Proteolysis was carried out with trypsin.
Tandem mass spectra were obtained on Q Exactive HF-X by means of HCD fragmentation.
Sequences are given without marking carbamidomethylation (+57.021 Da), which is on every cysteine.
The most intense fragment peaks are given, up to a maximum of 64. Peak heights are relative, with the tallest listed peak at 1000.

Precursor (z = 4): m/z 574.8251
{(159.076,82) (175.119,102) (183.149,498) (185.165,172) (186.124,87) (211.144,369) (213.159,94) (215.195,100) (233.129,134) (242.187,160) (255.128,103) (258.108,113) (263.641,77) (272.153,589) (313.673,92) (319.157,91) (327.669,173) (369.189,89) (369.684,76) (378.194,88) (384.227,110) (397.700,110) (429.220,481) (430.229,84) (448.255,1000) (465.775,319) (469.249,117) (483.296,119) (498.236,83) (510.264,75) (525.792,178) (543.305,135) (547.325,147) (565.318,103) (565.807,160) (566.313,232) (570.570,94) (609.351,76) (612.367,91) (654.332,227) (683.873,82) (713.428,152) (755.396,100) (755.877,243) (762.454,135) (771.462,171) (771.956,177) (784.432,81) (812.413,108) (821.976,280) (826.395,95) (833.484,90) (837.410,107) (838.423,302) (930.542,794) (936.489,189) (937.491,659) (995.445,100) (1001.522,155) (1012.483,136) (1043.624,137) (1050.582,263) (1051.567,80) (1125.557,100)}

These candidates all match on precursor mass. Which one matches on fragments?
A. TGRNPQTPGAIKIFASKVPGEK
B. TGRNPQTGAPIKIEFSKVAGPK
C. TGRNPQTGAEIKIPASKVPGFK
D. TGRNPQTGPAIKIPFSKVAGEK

C, which is TGRNPQTGAEIKIPASKVPGFK.

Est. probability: 99%
Marked peaks: 159.076 b2, 183.149 int. IP-CO, 211.144 int. IP, 242.187 int. IK, 255.128 b5-NH3 2+, 258.108 int. GAE, 263.641 b5 2+, 319.157 b6-NH3 2+, 327.669 b6 2+, 369.189 b7-H2O 2+, 369.684 b7-NH3 2+, 378.194 b7 2+, 384.227 int. PASK, 397.700 b8-H2O 2+, 429.220 b4, 448.255 y4, 465.775 y9 2+, 483.296 int. PASKV, 498.236 b10-NH3 2+, 547.325 y5, 570.570 precursor-NH3 4+, 654.332 b6, 683.873 b13 2+, 762.454 y7, 771.462 y15 2+, 812.413 b8, 821.976 y16 2+, 833.484 y8, 930.542 y9, 995.445 b10-NH3, 1012.483 b10, 1043.624 y10, 1125.557 b11